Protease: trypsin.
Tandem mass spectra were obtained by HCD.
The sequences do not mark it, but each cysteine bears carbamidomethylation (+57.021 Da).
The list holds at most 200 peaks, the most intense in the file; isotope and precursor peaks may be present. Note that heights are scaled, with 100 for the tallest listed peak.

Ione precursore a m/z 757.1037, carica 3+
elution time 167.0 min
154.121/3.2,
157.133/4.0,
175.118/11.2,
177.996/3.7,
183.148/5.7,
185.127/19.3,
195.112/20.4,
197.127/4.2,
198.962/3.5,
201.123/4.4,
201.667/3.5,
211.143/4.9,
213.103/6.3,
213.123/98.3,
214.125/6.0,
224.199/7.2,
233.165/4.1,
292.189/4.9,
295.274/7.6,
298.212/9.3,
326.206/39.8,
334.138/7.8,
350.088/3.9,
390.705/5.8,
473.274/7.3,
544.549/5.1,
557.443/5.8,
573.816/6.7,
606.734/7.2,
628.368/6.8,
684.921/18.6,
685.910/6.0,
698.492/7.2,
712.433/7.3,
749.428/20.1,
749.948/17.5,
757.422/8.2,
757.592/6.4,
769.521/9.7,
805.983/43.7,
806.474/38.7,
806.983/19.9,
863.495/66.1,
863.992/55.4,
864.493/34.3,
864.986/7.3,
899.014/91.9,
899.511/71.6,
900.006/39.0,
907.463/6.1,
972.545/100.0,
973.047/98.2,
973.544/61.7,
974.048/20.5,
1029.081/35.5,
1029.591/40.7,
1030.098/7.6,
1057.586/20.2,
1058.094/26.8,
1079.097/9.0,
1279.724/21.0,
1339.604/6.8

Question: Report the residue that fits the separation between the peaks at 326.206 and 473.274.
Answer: The gap comes to 147.068. The residue that fits is phenylalanine (F), residue mass 147.068.

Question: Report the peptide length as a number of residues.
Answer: Its length is 20 residues.

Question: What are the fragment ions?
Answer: 175.118 is y1 +R; 698.492 is y6; 769.521 is y7 +A; 628.368 is y11++; 684.921 is y12++ +L; 749.428 is y13++ +E; 805.983 is y14++ +I; 863.495 is y15++ +D; 899.014 is y16++ +A; 972.545 is y17++ +F; 1029.081 is y18++ +L; 1057.586 is y19++ +G; 213.123 is b2 +[+42.0106]-IG; 326.206 is b3 +L; 473.274 is b4 +F; 195.112 is b2-H2O; 185.127 is a2; 298.212 is a3; 201.123 is int LS; 334.138 is int FAD; 214.125 is b2 13C; 863.992 is y15++ 13C; 864.493 is y15++ 13C2; 899.511 is y16++ 13C; 900.006 is y16++ 13C2; 973.047 is y17++ 13C; 973.544 is y17++ 13C2; 974.048 is y17++ 13C3; 1029.591 is y18++ 13C; 1030.098 is y18++ 13C2; 1058.094 is y19++ 13C

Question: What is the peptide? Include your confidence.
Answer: [+42.0106]-IGLFADIELSRNEALIALLR (prob. 0.99)

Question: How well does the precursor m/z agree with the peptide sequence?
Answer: Theoretical m/z 757.1020; mass error +2.2 ppm.

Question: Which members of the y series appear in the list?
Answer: y1, y6, y7, y11, y12, y13, y14, y15, y16, y17, y18 and y19.

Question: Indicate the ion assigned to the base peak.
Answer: m/z 972.545, ion y17++, the last 17 residues (FADIELSRNEALIALLR), charge 2+.

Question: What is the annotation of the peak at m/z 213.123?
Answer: The signal at m/z 213.123 is annotated b2: the first 2 residues (IG), charge 1+.